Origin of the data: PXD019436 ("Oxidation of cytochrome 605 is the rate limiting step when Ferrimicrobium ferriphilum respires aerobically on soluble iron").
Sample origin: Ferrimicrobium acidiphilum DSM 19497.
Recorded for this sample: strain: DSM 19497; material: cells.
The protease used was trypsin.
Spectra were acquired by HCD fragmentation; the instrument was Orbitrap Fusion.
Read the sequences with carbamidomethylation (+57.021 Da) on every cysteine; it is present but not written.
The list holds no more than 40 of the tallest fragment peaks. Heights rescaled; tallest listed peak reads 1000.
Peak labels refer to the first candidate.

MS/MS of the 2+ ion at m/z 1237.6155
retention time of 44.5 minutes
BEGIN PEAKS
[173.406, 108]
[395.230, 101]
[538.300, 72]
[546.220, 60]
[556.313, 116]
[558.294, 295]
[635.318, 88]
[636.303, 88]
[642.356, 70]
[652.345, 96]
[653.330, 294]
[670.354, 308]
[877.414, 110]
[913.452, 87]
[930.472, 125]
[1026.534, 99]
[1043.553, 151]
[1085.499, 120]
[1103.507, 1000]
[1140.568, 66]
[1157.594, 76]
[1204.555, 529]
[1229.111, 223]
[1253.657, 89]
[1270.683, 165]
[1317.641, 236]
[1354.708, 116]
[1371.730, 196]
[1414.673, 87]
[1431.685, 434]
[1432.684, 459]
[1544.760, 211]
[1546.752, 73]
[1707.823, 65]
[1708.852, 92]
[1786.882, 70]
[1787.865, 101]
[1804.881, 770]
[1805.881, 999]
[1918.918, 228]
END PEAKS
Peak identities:
395.230 y(3)
558.294 y(4)
877.414 y(6)
1103.507 y(8)
1204.555 y(9)
1317.641 y(10)
1431.685 y(11)
1544.760 y(12)
1707.823 y(13)
1804.881 y(14)
1918.918 y(15)
556.313 b(6)
670.354 b(7)
930.472 b(9)
1043.553 b(10)
1157.594 b(11)
1270.683 b(12)
1371.730 b(13)
1085.499 y(8)-H2O
1786.882 y(14)-H2O
1787.865 y(14)-NH3
538.300 b(6)-H2O
652.345 b(7)-H2O
653.330 b(7)-NH3
913.452 b(9)-NH3
1026.534 b(10)-NH3
1140.568 b(11)-NH3
1253.657 b(12)-NH3
1354.708 b(13)-NH3
642.356 a(7)
1229.111 precursor-NH3++
546.220 internal PETW[Dioxidation]
1432.684 y(11) isotope
1805.881 y(14) isotope
Putative peptide: LGGVTQNPYLNLTPETW[Dioxidation]YFTK
ID confidence: 90%
Other contenders: none
Mods: dioxidation on W17; Monoisotopic mass: 2473.2165 Da; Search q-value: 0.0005; Observed mass: 2473.216 Da; Order not fixed by the main ion series: L1-Q6, P14-E15, T16-W17, F19-K21